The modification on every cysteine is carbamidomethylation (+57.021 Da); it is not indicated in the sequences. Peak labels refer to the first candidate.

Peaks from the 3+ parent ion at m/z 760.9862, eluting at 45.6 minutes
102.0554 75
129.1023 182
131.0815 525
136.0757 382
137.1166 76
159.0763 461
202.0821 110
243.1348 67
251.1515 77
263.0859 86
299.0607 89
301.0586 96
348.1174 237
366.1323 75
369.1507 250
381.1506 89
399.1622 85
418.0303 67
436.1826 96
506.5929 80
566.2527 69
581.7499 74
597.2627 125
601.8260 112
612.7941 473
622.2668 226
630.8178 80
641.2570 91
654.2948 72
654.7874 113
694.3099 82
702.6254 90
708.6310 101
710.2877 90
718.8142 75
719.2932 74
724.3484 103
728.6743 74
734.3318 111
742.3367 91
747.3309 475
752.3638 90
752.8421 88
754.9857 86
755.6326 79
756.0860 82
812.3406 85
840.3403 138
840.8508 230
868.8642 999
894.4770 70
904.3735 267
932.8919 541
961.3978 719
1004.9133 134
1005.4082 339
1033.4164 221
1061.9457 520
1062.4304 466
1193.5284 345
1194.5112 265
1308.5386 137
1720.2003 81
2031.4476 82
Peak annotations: y3 (436.1826), y4 (622.2668), y9 (1193.5284), y9²⁺ (597.2627), y10 (1308.5386), y10²⁺ (654.7874), y11²⁺ (718.8142), y14²⁺ (840.3403), y15²⁺ (868.8642), y16²⁺ (904.3735), y17²⁺ (932.8919), y18²⁺ (961.3978), y19²⁺ (1004.9133), y20²⁺ (1033.4164), y21²⁺ (1061.9457), b2 (159.0763), y1-H2O (129.1023), y11-NH3²⁺ (710.2877), b6-H2O (399.1622), b10-H2O (641.2570), a2 (131.0815), p-H2O³⁺ (754.9857), int GGS (202.0821), E immonium (102.0554)
Shortlist:
1. SAGGSGGAGGGEQN(deam)GQEEKWCEK, high, 98%
PTMs: deamidation on N14; Elemental formula: C90H137N29O39S; Monoisotopic mass: 2279.9349 Da; Bond coverage: 13 of 22; From protein: Mothers against decapentaplegic homolog 2 (SMAD2, Q15796); Position in protein: 21-43; Taxon: Homo sapiens; Measured neutral mass: 2279.937 Da; Order not fixed by the main ion series: S1-A2, G10-E12, G15-K19, C21-K23

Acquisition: The sample was obtained from Homo sapiens. The peptides result from digestion with trypsin. Fragment ions were generated by HCD.